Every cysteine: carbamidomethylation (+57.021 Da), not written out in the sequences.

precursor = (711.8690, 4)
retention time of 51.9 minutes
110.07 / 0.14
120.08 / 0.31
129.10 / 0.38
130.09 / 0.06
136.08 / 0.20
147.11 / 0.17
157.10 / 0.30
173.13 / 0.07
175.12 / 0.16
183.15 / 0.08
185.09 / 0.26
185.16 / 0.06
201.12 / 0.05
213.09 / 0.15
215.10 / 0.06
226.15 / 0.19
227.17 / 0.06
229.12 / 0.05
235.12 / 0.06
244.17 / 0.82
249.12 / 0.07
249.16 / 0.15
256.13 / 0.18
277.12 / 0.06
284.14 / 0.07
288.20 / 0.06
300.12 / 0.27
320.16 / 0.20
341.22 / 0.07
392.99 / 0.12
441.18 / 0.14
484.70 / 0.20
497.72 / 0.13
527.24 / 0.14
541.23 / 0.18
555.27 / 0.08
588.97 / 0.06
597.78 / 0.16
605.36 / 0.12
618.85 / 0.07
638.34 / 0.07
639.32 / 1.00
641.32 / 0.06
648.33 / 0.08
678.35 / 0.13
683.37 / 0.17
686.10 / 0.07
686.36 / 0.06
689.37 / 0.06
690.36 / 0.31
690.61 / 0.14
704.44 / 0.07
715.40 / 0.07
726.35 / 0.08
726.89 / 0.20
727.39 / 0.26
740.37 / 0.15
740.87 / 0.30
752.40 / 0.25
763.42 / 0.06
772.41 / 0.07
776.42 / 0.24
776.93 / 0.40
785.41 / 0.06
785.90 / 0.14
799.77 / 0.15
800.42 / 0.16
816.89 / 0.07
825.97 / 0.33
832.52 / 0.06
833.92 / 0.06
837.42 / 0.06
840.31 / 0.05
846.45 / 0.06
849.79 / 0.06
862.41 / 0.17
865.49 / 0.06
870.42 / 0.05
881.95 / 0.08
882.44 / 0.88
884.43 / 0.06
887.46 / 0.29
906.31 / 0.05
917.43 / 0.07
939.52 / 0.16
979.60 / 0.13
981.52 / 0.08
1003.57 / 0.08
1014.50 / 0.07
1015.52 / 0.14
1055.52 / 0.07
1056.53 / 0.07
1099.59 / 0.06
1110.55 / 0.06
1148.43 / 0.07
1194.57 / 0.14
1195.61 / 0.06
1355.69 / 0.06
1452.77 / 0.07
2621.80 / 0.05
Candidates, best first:
- SPDMQGSHQLLVVSEEQFKVFTLPK | confident, 99%
Calculated mass: 2843.4528 Da
Mass error: -2.1 ppm
Explained intensity: 39%
Protein: LLGL scribble cell polarity complex component 2 (LLGL2, Q6P1M3)
Taxon: Homo sapiens
Measured neutral mass: 2843.447 Da
Assigned peaks:
y2	244.17
y1-H2O	129.10
y14++	825.97
immonium F	120.08
a2	157.10
y23+++	887.46
b3	300.12
y12++ isotope	727.39
b2	185.09
y13++	776.42
y12++	726.89
b9++	484.70
y2-H2O	226.15
b10++	541.23
y11++	683.37
y1	147.11
b11++	597.78
b14++	740.37
b11	1194.57
immonium H	110.07
y8	979.60
y5	605.36
y6	704.44
y12	1452.77
y10++	618.85
y7	832.52
y1-NH3	130.09

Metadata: Sample source (organism): Homo sapiens. The digestion used trypsin. Fragment ions were generated by HCD.